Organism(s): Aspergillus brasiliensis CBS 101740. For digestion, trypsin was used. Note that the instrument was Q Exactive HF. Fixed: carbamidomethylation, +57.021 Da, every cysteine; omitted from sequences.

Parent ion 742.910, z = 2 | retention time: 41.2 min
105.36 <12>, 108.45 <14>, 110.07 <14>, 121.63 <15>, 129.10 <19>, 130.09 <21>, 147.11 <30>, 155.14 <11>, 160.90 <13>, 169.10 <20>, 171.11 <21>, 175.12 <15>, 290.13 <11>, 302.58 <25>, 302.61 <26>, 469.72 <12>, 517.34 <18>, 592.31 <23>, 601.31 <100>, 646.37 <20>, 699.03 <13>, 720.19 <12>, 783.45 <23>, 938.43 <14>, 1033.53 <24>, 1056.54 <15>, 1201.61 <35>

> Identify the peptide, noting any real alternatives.
LGLPASYHEGLTVK (confidence 0.99)

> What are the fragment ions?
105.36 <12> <?>, 108.45 <14> <?>, 110.07 <14> <imm H>, 121.63 <15> <?>, 129.10 <19> <y1-H2O>, 130.09 <21> <y1-NH3>, 147.11 <30> <y1>, 155.14 <11> <?>, 160.90 <13> <?>, 169.10 <20> <internal PA>, 171.11 <21> <b2>, 175.12 <15> <?>, 290.13 <11> <?>, 302.58 <25> <?>, 302.61 <26> <?>, 469.72 <12> <?>, 517.34 <18> <y5>, 592.31 <23> <y11-H2O++>, 601.31 <100> <y11++>, 646.37 <20> <y6>, 699.03 <13> <?>, 720.19 <12> <?>, 783.45 <23> <y7>, 938.43 <14> <?>, 1033.53 <24> <y9>, 1056.54 <15> <?>, 1201.61 <35> <y11>